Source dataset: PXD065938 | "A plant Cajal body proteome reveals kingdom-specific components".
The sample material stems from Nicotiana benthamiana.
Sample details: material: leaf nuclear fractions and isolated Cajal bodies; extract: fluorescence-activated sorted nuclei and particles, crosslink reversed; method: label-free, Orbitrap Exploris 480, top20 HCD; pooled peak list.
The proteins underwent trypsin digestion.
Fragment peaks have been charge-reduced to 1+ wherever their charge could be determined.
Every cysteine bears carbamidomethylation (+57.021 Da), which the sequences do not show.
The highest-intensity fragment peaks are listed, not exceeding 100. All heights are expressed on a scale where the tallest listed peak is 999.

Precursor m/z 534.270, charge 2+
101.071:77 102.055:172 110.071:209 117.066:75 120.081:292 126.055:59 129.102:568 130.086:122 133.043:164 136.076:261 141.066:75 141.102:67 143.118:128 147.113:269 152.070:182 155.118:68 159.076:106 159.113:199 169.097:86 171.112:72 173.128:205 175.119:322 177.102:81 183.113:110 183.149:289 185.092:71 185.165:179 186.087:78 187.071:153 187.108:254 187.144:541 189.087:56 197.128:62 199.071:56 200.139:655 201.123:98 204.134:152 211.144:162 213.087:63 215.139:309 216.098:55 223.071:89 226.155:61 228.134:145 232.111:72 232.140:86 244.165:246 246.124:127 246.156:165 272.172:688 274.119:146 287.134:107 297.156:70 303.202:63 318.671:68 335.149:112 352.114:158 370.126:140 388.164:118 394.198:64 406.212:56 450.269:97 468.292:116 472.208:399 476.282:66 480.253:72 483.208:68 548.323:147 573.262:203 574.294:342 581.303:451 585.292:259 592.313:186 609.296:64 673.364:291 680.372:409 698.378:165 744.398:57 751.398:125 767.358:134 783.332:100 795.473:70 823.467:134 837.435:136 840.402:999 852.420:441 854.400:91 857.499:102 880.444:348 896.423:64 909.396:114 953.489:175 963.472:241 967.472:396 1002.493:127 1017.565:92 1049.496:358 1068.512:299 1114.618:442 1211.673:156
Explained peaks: 133.043 is imm(C(cam)) | 136.076 is imm(Y) | 175.119 is y(1) | 200.139 is a(2) | 228.134 is b(2) | 388.164 is b(3) | 480.253 is y(4) | 581.303 is y(5) | 680.372 is y(6) | 840.402 is y(7) | 953.489 is y(8)
Proposed peptide: NLCVTAAYR (99%)
Monoisotopic mass: 1066.5230 Da | Explained intensity: 20% | Precursor neutral mass: 1066.525 Da